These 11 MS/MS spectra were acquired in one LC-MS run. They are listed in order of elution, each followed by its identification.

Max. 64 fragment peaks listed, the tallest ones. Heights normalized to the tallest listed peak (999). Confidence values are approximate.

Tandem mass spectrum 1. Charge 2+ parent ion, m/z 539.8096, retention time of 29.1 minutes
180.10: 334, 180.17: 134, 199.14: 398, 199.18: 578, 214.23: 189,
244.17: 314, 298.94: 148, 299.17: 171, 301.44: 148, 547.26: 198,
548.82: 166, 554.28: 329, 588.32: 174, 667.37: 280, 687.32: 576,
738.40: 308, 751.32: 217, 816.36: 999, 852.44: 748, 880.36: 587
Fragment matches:
ion	m/z
a(2)	199.18
int. INA	299.17
y(5)	554.28
y(6)	667.37
y(7)	738.40
y(8)	852.44
Candidates, best first:
1) LINAIGQHGR (0.90)
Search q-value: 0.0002 | Source protein: Fructose-1,6-bisphosphatase class 1 (fbp, Q8KFG8) | Position in protein: 76-85

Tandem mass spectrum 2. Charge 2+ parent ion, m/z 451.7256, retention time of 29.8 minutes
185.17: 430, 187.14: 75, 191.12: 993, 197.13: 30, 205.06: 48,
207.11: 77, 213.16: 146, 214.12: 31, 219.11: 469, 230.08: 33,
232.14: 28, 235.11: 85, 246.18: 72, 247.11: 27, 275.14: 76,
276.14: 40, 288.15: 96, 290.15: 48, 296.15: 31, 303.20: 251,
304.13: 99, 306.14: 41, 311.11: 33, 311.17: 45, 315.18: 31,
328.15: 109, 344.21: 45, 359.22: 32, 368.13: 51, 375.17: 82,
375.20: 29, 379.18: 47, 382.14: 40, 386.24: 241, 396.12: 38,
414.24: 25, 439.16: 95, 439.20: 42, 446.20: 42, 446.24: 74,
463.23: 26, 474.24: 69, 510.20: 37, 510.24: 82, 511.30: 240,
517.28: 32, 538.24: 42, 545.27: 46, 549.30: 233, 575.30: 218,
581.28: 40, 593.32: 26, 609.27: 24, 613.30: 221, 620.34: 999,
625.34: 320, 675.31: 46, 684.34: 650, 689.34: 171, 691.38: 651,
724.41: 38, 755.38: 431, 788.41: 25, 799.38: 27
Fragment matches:
ion	m/z
a(2)	191.12
b(2)	219.11
y(2)	246.18
b(3)	290.15
y(3)	303.20
int. M[+15.9949]GV	304.13
int. AAY	306.14
int. YM[+15.9949]G	368.13
int. AYM[+15.9949]	382.14
y(4)-CH4SO	386.24
int. AYM[+15.9949]G	439.16
y(5)-CH4SO	549.30
y(5)	613.30
y(6)-CH4SO	620.34
y(6)	684.34
y(7)-CH4SO	691.38
y(7)	755.38
Candidates, best first:
1) FAAYM[+15.9949]GVK (0.99)
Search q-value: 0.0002 | Source protein: DegT/DnrJ/EryC1/StrS family protein (CT1151, Q8KDA3) | Position in protein: 43-50

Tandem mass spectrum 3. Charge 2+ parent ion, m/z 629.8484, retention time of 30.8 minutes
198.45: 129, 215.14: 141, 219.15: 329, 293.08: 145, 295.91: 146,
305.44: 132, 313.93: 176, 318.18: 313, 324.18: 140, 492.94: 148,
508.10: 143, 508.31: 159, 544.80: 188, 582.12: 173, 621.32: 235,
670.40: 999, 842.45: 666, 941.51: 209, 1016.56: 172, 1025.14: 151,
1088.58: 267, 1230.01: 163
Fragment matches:
ion	m/z
b(3)	318.18
y(10)^2+	544.80
y(6)	670.40
y(8)	842.45
y(9)	941.51
y(10)	1088.58
Candidates, best first:
1) AVFVGDPNGKVR (0.90)
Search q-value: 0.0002 | Source protein: Peroxiredoxin (CT1747, Q8KBN8) | Position in protein: 120-131

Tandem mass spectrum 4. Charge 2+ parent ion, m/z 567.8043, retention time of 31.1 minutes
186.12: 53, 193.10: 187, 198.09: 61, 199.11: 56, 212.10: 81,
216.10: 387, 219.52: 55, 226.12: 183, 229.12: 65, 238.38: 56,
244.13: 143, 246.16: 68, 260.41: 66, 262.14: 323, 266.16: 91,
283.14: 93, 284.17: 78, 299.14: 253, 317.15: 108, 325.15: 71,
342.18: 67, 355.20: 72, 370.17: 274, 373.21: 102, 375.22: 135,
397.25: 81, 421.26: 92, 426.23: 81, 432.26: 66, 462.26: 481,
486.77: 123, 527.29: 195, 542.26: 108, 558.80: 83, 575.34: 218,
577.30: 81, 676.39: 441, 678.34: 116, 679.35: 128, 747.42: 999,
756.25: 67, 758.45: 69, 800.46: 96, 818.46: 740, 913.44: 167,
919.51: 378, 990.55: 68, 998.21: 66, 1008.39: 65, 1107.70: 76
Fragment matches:
ion	m/z
b(3)-H2O	198.09
b(3)	216.10
int. ID	229.12
y(2)-H2O	244.13
y(2)	262.14
b(4)-H2O	299.14
b(4)	317.15
b(5)-H2O	370.17
int. ATIS	373.21
y(3)	375.22
y(4)	462.26
y(10)-H2O^2+	486.77
b(7)-H2O	542.26
p-H2O^2+	558.80
y(5)	575.34
y(6)	676.39
y(7)	747.42
y(8)-H2O	800.46
y(8)	818.46
y(9)	919.51
y(10)	990.55
Candidates, best first:
1) SGATAATISIDK (0.99)
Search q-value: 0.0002 | Source protein: Dicarboxylate transport domain-containing protein (CT1721, Q8KBR3) | Position in protein: 372-383

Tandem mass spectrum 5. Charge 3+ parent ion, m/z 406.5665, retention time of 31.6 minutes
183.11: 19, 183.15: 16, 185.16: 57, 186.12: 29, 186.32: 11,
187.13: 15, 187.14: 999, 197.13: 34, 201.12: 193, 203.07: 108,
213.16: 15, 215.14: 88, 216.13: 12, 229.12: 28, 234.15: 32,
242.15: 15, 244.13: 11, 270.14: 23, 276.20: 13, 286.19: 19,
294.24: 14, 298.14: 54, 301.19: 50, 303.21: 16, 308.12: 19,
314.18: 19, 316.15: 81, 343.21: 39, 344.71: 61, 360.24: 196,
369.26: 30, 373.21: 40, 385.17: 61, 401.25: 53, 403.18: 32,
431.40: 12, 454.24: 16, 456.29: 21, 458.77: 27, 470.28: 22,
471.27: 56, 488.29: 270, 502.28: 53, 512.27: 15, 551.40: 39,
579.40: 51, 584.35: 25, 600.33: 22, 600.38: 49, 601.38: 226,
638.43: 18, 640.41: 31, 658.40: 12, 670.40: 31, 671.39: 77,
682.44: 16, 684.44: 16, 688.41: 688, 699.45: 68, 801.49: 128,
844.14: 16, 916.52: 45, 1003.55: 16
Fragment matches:
ion	m/z
int. LS-H2O	183.11
int. GK	186.12
a(2)	187.14
b(2)-H2O	197.13
int. LS	201.12
int. SD	203.07
b(2)	215.14
int. DI	229.12
int. LQ	242.15
y(2)-NH3	286.19
int. LSD-H2O	298.14
y(5)^2+	301.19
y(2)	303.21
int. QGK	314.18
int. LSD	316.15
y(3)-NH3	343.21
y(6)^2+	344.71
y(3)	360.24
y(7)^2+	401.25
int. SDIS	403.18
y(8)^2+	458.77
y(4)-H2O	470.28
y(4)-NH3	471.27
y(4)	488.29
y(9)^2+	502.28
b(5)-H2O	512.27
y(5)-NH3	584.35
y(5)	601.38
y(6)-H2O	670.40
y(6)-NH3	671.39
y(6)	688.41
y(7)	801.49
y(8)	916.52
y(9)	1003.55
Candidates, best first:
1) TLSDISLQGKR (0.99)
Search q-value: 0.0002 | Source protein: Phosphoglycerate kinase (pgk, Q8KAE1) | Position in protein: 5-15

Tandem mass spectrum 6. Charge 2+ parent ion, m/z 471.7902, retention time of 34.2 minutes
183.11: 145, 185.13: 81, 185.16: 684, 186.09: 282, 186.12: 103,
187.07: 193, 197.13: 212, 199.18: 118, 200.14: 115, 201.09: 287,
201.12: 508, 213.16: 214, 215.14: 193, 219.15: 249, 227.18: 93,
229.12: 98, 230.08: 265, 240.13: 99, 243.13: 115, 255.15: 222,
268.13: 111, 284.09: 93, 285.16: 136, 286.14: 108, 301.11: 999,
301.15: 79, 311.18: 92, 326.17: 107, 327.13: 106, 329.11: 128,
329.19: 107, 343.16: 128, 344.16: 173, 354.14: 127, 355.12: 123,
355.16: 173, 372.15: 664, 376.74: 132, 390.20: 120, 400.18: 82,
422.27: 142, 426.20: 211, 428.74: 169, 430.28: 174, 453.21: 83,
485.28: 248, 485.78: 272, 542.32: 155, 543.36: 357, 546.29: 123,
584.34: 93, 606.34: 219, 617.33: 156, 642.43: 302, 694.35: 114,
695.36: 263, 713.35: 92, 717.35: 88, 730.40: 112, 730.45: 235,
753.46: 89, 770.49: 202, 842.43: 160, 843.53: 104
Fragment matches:
ion	m/z
b(3)	301.15
y(4)	430.28
y(5)	543.36
y(6)	642.43
y(7)-NH3	753.46
y(7)	770.49
Candidates, best first:
1) TAQVLLAAR (0.90)
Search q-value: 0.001 | Source protein: Adenosylcobinamide-GDP ribazoletransferase (cobS, Q8KDU6) | Position in protein: 144-152

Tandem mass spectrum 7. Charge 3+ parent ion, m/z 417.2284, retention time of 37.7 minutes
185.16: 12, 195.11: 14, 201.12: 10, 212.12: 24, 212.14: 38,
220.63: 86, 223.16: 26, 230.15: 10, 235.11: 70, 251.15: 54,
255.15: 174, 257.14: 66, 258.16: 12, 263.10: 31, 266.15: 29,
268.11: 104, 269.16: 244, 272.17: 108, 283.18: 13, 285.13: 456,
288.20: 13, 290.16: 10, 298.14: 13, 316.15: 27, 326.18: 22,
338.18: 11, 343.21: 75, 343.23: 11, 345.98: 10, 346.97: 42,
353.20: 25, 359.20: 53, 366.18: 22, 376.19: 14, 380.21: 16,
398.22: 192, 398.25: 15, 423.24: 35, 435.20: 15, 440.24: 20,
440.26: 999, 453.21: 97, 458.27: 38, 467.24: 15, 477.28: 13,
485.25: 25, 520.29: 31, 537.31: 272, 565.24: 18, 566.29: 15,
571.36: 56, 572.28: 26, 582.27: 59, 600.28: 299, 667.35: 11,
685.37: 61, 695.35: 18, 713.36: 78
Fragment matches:
ion	m/z
int. PP	195.11
int. LS	201.12
y(4)-NH3^2+	212.12
y(4)^2+	220.63
int. HL-CO	223.16
int. HL	251.15
y(2)-NH3	255.15
a(2)	257.14
int. PPA	266.15
y(5)^2+	269.16
y(2)	272.17
b(2)	285.13
int. LSD-H2O	298.14
int. LSD	316.15
y(3)-NH3	326.18
int. HLS	338.18
y(3)	343.21
b(3)-H2O	380.21
b(3)	398.22
y(4)-NH3	423.24
y(4)	440.26
int. HLSD	453.21
b(4)-H2O	467.24
b(4)	485.25
y(5)-NH3	520.29
y(5)	537.31
a(5)	572.28
b(5)-H2O	582.27
b(5)	600.28
a(6)	685.37
b(6)-H2O	695.35
b(6)	713.36
Candidates, best first:
1) FHLSDIPPAPR (0.99)
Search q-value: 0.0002 | Source protein: Chaperone protein DnaK (dnaK, Q8KEP3) | Position in protein: 450-460
Probable second peptide in the scan: DFLVPSR [z=2] - b(2) 263.10, y(3) 359.20, b(3) 376.19, y(4) 458.27, y(5) 571.36

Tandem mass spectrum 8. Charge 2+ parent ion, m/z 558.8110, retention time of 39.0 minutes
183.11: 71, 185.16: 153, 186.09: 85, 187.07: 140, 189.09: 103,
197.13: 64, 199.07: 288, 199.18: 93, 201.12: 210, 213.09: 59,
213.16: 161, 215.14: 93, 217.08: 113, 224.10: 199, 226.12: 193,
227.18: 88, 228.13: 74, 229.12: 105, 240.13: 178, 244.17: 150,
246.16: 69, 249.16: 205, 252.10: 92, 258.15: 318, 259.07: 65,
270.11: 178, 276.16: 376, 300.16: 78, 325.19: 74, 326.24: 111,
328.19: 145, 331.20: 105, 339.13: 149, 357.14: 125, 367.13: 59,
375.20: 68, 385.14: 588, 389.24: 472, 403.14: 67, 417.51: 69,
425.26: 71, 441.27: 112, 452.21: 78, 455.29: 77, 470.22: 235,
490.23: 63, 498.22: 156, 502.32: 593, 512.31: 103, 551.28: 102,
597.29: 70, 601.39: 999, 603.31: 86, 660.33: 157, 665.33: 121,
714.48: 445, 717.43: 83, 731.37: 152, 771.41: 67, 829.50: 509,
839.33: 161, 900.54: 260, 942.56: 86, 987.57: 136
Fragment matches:
ion	m/z
int. IV-CO	185.16
int. AD	187.07
a(2)	189.09
b(2)-H2O	199.07
int. LL-CO	199.18
int. DI-CO	201.12
int. IV	213.16
b(2)	217.08
int. LL	227.18
int. DI	229.12
y(2)-H2O	258.15
b(3)-H2O	270.11
y(2)	276.16
int. ADI	300.16
int. IVL	326.24
int. DIV	328.19
b(4)-H2O	385.14
y(3)	389.24
b(4)	403.14
int. DIVL	441.27
int. VLLE	455.29
b(5)-H2O	498.22
y(4)	502.32
b(6)-H2O	597.29
y(5)	601.39
y(6)	714.48
y(7)	829.50
y(8)	900.54
y(9)	987.57
Candidates, best first:
1) ESADIVLLEK (0.99)
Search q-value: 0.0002 | Source protein: Magnesium-transporting ATPase, P-type 1 (mgt, Q8KEQ5) | Position in protein: 644-653

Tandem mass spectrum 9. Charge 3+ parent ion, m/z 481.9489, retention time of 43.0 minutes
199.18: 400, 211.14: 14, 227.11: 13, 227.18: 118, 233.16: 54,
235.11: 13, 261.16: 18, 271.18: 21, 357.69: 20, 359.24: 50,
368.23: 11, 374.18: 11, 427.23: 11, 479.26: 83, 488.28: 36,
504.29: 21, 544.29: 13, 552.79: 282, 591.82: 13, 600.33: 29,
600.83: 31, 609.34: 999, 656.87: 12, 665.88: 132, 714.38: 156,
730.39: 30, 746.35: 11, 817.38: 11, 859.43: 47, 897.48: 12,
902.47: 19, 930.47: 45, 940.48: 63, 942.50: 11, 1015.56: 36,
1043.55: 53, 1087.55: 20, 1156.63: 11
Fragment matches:
ion	m/z
a(2)	199.18
b(2)	227.18
int. LF-CO	233.16
int. FS	235.11
int. LF	261.16
y(2)-NH3	271.18
y(6)^2+	357.69
y(3)	359.24
y(7)-NH3^2+	427.23
y(8)^2+	479.26
y(4)	488.28
int. LFSR	504.29
y(9)^2+	552.79
y(10)-H2O^2+	600.33
y(10)-NH3^2+	600.83
y(10)^2+	609.34
y(11)-H2O^2+	656.87
y(11)^2+	665.88
y(6)	714.38
y(8)-NH3	940.48
y(9)-NH3	1087.55
b(10)	1156.63
Candidates, best first:
1) LILFSRPEEALR (0.99)
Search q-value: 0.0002 | Source protein: Thioredoxin (CT1215, Q8KD40) | Position in protein: 153-164

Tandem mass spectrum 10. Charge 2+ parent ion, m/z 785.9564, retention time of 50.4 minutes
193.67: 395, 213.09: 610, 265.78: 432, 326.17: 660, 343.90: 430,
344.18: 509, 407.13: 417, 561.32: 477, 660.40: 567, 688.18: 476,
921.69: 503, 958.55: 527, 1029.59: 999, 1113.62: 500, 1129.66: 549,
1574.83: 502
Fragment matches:
ion	m/z
b(2)-H2O	213.09
b(3)-H2O	326.17
b(3)	344.18
y(5)	561.32
y(6)	660.40
y(9)	958.55
y(10)	1029.59
Candidates, best first:
1) ETLVVAGQLVSDLVK (0.90)
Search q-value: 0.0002 | Source protein: 1-deoxy-D-xylulose 5-phosphate reductoisomerase (dxr, Q8KG43) | Position in protein: 124-138

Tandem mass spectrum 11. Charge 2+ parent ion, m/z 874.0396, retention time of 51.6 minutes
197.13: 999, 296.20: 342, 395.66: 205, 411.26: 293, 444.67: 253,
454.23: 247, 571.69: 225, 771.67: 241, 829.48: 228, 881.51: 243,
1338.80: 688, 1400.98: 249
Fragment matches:
ion	m/z
b(2)	197.13
b(3)	296.20
int. LPVT	411.26
y(8)	829.48
y(13)	1338.80
Candidates, best first:
1) VPVLPVTIVGSNLITPK (0.90)
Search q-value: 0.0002 | Source protein: 1-acyl-sn-glycerol-3-phosphate acyltransferase (plsC, Q8KAW5) | Position in protein: 173-189

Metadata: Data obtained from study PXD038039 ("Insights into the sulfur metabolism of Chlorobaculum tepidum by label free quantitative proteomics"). The origin of the sample is Chlorobaculum tepidum TLS. Sample conditions: material: extracellular sulfur globules; time: 20 hours post incubation. Cleavage enzyme: trypsin. How were the ions fragmented? By HCD.